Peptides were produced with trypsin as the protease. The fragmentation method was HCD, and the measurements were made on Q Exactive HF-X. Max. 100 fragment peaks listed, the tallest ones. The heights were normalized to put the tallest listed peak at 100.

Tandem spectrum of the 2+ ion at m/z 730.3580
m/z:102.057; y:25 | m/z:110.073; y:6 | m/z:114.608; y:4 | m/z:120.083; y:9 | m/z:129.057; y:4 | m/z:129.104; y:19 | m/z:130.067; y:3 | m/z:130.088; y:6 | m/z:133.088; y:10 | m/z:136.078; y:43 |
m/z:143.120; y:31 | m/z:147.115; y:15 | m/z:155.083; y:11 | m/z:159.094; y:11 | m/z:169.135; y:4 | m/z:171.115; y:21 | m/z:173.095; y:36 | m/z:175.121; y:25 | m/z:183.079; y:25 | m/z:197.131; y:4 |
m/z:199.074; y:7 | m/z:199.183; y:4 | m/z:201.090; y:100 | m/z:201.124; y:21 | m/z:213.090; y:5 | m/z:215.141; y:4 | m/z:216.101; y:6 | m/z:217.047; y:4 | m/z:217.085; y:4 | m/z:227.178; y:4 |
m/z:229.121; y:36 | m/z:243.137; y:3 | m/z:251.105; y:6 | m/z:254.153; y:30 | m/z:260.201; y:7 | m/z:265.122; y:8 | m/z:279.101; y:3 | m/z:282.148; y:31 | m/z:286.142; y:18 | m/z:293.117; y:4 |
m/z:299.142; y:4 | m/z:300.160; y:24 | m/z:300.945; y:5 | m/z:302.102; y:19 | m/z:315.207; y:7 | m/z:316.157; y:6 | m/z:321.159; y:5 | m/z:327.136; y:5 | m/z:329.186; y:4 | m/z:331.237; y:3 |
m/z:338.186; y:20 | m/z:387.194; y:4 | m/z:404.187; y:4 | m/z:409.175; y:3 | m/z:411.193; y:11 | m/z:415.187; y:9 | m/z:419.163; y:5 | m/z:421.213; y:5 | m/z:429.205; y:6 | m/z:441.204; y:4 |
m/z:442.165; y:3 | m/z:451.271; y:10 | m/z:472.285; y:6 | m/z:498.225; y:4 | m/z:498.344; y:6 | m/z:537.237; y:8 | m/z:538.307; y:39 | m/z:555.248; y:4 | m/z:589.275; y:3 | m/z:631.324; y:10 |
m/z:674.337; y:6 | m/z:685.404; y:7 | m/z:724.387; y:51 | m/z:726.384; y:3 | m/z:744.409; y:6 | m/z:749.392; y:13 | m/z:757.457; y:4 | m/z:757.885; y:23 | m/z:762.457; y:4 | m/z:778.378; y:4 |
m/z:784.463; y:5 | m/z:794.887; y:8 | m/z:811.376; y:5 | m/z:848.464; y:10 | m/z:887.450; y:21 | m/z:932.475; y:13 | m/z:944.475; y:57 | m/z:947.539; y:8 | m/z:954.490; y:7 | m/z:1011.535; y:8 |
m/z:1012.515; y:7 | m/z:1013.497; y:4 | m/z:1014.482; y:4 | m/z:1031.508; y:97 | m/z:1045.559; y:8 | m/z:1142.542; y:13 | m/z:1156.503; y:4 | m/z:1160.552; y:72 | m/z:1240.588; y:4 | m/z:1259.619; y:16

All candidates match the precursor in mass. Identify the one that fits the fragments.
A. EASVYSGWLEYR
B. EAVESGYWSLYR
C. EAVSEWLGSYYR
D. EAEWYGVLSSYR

EAVESGYWSLYR, option B.

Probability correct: 99%
Matched peaks: y1 175.121, y2 338.186, y3 451.271, y4 538.307, y5 724.387, y6 887.450, y7 944.475, y8 1031.508, y9 1160.552, y10 1259.619, b2 201.090, b3 300.160, b4 429.205, y2-17 321.159, y8-18 1013.497, y8-17 1014.482, y9-18 1142.542, b2-18 183.079, b3-18 282.148, b4-18 411.193, b5-18 498.225, b6-18 555.248, a1 102.057, a2 173.095, int. ES-18 199.074, int. ES 217.085, int. VE 229.121, int. VES 316.157, int. AVES 387.194, immonium Y 136.078, immonium W 159.094
Likely also present: GLDYYVAM(ox)EAALK/2 at m/z 730.37, with y1 147.115, b2 171.115, y2 260.201, b3 286.142, y3 331.237, y7 749.392, y8 848.464, y9 1011.535